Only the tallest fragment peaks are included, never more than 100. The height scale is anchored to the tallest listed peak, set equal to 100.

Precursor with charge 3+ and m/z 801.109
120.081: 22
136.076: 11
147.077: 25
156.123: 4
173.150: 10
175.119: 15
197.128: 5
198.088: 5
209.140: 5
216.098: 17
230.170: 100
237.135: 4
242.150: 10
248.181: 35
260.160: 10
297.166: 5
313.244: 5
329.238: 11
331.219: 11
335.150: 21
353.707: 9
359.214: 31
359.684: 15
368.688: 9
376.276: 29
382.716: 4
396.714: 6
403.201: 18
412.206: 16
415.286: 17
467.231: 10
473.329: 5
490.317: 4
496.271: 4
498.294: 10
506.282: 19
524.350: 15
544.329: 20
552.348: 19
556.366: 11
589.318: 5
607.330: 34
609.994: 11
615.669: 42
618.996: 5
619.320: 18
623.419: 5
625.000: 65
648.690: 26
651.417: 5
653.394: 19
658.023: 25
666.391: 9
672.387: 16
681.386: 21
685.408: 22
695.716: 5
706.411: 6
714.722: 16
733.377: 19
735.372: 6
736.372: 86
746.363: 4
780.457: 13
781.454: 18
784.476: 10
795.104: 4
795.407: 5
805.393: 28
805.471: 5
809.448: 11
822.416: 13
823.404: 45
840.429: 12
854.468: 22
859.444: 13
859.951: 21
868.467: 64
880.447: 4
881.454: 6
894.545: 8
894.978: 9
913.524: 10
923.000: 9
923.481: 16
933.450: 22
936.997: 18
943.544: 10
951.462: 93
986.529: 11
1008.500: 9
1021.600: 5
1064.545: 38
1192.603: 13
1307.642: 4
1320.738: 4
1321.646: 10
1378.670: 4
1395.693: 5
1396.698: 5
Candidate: [+229.1629]-EFTESQLQEGK[+229.1629]HVIGLQ
P(correct): 99%
Modified residues: a TMT 6/10/11-plex tag on the N-terminus and a TMT 6/10/11-plex tag on K11; Explained intensity: 51%; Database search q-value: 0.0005; Taxon: Homo sapiens; Neutral mass: 2400.305 Da; Termini: one end was not made by the enzyme
Explained peaks:
Imm-F 120.081
y1 147.077
whole tag 230.170
y2-H2O 242.150
y2 260.160
a1 331.219
b1 359.214
b2 506.282
int. EGK[+229.1629] 544.329
int. GK[+229.1629]H 552.348
b3-H2O 589.318
b3 607.330
int. GK[+229.1629]HV 651.417
y6 666.391
int. QEGK[+229.1629] 672.387
int. EGK[+229.1629]H 681.386
b4 736.372
y12-NH3 2+ 781.454
parent-H2O 3+ 795.104
a5 795.407
b5-H2O 805.393
b5 823.404
b11-NH3 2+ 859.951
b11 2+ 868.467
b6-H2O 933.450
b12 2+ 936.997
b6 951.462
b13 2+ 986.529
b7 1064.545
b8 1192.603
y10-NH3 1320.738
b9 1321.646
b10 1378.670

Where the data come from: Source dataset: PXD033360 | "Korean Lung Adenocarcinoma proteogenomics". Species of origin: Homo sapiens. Recorded for this sample: material: lung tissue; clinical group: never-smoker lung adenocarcinoma without EGFR or ALK alteration; extract: tryptic peptides, high-pH reversed-phase fraction, global proteome; fraction: 13. The peptides result from digestion with trypsin. Setup: Q Exactive, HCD.